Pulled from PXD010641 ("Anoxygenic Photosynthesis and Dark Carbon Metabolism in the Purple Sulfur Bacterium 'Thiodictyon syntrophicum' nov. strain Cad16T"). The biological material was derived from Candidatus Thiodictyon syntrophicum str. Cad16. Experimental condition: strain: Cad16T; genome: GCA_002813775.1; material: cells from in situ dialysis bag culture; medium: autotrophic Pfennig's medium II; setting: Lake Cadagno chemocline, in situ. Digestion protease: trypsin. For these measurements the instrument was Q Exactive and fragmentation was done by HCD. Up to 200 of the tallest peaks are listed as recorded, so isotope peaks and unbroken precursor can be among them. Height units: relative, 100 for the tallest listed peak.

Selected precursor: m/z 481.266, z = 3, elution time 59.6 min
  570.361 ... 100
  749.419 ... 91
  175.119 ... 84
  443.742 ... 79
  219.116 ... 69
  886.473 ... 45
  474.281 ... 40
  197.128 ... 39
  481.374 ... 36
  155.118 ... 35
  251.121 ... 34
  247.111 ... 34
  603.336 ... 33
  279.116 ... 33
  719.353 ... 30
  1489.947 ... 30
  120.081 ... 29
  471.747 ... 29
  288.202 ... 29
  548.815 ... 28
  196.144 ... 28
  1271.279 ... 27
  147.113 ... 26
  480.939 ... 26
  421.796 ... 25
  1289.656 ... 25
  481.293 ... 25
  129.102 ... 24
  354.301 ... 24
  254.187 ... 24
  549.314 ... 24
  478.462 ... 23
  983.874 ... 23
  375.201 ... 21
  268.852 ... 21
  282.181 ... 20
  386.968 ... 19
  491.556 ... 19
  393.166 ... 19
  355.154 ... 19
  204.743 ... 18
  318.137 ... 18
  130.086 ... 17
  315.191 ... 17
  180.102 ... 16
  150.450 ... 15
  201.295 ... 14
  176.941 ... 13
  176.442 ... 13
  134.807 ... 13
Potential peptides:
  M(+15.99)VVPLHFLNVEK (probable)
Modified residues: oxidation on M1 | Elemental formula: C67H108N16O17S | Theoretical neutral mass: 1440.7799 Da | Precursor neutral mass: 1440.776 Da
Peak identities: 120.081 [Imm-F], 129.102 [y1-H2O+], 130.086 [y1-NH3+], 147.113 [y1+], 219.116 [a2+], 247.111 [b2+], 282.181 [b3-CH4SO+], 375.201 [FLN internal], 443.742 [y7++], 548.815 [y9++], 549.314 [y9++ iso1], 749.419 [y6+], 886.473 [y7+]